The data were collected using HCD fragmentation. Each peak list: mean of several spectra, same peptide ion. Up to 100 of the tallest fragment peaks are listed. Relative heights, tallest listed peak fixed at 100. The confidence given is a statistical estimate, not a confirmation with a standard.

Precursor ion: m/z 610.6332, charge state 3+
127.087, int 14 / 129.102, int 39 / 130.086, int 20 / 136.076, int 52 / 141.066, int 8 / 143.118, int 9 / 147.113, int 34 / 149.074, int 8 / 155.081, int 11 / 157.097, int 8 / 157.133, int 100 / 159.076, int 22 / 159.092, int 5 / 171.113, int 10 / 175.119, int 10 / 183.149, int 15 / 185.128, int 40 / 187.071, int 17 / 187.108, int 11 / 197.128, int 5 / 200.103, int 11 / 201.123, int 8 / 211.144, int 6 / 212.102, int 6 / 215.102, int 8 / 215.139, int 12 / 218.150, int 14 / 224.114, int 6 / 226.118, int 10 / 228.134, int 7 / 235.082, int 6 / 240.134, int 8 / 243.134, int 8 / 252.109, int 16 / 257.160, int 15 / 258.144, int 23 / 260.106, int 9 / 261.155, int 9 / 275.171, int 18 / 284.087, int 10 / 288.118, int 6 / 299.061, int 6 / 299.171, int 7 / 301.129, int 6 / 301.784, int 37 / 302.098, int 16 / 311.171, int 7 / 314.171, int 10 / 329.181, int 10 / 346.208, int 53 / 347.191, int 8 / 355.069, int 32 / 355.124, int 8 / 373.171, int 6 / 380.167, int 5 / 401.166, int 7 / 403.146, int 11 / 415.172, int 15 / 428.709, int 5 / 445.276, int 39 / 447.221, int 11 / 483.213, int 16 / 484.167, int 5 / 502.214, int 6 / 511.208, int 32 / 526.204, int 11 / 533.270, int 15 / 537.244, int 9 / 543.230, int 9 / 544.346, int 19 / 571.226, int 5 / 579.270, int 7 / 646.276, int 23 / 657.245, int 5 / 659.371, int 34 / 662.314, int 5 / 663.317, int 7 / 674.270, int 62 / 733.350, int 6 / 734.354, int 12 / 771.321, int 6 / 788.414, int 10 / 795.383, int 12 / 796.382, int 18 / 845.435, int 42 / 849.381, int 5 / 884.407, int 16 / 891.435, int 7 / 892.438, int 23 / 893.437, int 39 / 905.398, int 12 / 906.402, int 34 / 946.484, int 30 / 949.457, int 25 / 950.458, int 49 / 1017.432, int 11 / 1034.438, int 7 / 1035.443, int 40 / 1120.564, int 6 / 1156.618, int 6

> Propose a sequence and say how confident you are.
1) MQNHYPLTGEDVVAQK	99%

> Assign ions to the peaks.
y1-H2O 129.102, y1-NH3 130.086, immonium Y 136.076, y1 147.113, y2-H2O 257.160, y2-NH3 258.144, b2 260.106, y2 275.171, internal GED-H2O 284.087, internal TGE 288.118, internal VAQ 299.171, internal GED 302.098, internal DVV 314.171, y3-NH3 329.181, y3 346.208, internal QNH 380.167, internal GEDV 401.166, internal TGED 403.146, internal NHY 415.172, y4 445.276, a4 483.213, b4 511.208, internal QNHY 543.230, y5 544.346, a5 646.276, b5-NH3 657.245, y6 659.371, b5 674.270, b6 771.321, y7 788.414, y8 845.435, b7 884.407, y9 946.484, y11 1156.618

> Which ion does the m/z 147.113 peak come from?
You are looking at y1 at m/z 147.113, which corresponds to the last residue (K), charge 1+.

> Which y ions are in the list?
y1, y2, y3, y4, y5, y6, y7, y8, y9 and y11.

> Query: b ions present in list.
b2, b4, b5, b6 and b7.

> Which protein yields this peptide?
Enterobactin synthase component F (entF, P11454), residues 627 to 642.